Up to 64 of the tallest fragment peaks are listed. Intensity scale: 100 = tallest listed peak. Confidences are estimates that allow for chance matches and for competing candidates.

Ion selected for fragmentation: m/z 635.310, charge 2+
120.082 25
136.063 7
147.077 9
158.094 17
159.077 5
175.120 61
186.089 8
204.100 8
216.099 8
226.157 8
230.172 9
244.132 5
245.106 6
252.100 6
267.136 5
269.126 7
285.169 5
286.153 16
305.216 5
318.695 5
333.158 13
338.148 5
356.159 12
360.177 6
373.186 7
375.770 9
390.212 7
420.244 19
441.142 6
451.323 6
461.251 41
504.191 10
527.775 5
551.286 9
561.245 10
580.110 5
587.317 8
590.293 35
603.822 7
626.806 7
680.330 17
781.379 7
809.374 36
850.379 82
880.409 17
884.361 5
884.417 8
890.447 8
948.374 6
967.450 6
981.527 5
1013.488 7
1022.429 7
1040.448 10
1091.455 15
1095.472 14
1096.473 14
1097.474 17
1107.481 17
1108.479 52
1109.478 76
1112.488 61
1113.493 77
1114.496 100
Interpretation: [TMTpro]-DMEEASQR
Est. probability: 0.99
Other contenders: none in contention
Mods: a TMTpro tag on the N-terminus; Matched intensity: 35%; Backbone bonds with an ion: 7 of 7; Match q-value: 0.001; Protein: Cyclin-dependent kinase inhibitor 1B (Cdkn1b, P46414); Precursor neutral mass: 1268.605 Da; Order not fixed by the main ion series: none
Fragment assignments: y1-17 at 158.094, y1 at 175.120, y2-18 at 285.169, y2-17 at 286.153, tag ion at 305.216, y3-17 at 373.186, y3 at 390.212, b1 at 420.244, y4 at 461.251, b2 at 551.286, y5 at 590.293, b3 at 680.330, a4 at 781.379, b4 at 809.374, y7 at 850.379, b5 at 880.409, b6 at 967.450

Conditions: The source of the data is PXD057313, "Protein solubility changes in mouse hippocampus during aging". The sample originates from Mus musculus. Conditions of this sample: run type: fraction series; material: hippocampus; fraction: 7. The protease here was trypsin. Instrument: Orbitrap Exploris 480; fragmentation: HCD.